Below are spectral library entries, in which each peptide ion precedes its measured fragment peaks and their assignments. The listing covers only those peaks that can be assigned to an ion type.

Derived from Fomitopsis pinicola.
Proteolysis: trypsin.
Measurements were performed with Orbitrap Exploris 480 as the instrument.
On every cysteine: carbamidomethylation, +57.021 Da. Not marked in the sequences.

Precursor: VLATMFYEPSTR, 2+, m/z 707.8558
    [120.081]=50 "imm F"
    [136.076]=38 "imm Y"
    [175.119]=25 "y1"
    [185.165]=63 "a2"
    [213.160]=73 "b2"
    [443.223]=27 "y4-17"
    [460.252]=50 "y4"
    [752.370]=48 "y6"
    [899.421]=100 "y7"
    [1030.467]=24 "y8"
    [1131.520]=30 "y9"
    [1202.562]=57 "y10"
How sure: 99%